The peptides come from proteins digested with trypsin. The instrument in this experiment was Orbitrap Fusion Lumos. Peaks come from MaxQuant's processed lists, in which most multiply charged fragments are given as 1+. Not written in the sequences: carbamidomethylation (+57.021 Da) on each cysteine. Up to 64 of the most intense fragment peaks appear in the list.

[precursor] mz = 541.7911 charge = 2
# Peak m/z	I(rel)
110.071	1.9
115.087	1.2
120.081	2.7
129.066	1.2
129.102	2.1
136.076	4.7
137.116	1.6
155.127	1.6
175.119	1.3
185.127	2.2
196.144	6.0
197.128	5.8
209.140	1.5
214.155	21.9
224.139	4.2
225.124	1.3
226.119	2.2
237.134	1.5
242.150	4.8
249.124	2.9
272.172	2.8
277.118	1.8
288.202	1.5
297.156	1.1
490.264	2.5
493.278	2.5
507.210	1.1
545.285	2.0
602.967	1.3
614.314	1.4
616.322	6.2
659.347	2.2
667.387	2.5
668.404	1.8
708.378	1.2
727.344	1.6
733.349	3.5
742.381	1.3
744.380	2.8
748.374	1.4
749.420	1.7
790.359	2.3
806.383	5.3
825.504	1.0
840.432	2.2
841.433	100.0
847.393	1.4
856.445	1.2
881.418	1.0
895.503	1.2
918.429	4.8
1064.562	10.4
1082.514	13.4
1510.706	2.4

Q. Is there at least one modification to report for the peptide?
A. Yes (a heavy SILAC label on K10).

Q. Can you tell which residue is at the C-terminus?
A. Lysine, written K.

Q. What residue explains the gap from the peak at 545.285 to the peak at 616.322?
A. The separation is 71.037, consistent with alanine (A) at residue mass 71.037.

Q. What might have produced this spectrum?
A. QIPQATASMK(+8.01)
Certainty: confident

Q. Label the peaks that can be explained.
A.
155.127: y1
545.285: y5
616.322: y6
744.380: y7
841.433: y8
242.150: b2
137.116: y1-H2O
224.139: b2-H2O
225.124: b2-NH3
214.155: a2
226.119: int(PQ)
297.156: int(PQA)